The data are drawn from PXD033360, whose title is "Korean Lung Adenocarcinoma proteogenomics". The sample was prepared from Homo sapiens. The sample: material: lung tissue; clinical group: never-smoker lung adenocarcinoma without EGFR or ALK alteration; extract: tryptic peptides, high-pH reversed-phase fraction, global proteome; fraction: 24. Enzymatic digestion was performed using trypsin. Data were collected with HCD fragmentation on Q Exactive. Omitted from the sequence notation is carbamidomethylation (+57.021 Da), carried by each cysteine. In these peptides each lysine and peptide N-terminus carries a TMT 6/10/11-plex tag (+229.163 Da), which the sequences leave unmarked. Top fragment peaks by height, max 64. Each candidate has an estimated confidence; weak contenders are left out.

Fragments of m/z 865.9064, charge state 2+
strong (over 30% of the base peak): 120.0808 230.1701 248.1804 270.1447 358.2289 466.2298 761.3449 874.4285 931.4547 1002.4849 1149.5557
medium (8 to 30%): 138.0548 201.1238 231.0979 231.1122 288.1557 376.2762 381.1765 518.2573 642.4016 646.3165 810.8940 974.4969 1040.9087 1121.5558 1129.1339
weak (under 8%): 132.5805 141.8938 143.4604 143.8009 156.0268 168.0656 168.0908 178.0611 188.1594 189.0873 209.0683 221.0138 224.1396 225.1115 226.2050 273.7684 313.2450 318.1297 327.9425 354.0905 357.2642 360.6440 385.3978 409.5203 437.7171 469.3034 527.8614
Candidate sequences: {"QCQDLGAFTESM[+15.9949]V": "good, 90%"}
Formula: C69[13C]4H116N17[15N]O26S2
Calculated mass: 1729.7854 Da
Precursor error: +7.4 ppm
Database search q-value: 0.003
Protein: Complement C3 (C3, P01024)
Location: 1645-1657
Organism: Homo sapiens
Observed mass: 1729.798 Da
Cleavage: one end was not made by the enzyme
Fragment matches: 120.0808 = imm. F, 201.1238 = y2-CH4SO, 230.1701 = intact tag, 231.0979 = TE internal, 288.1557 = y3-CH4SO, 318.1297 = TES internal, 358.2289 = b1, 518.2573 = b2, 646.3165 = b3, 761.3449 = b4, 874.4285 = b5, 931.4547 = b6, 974.4969 = a7, 1002.4849 = b7, 1121.5558 = a8, 1149.5557 = b8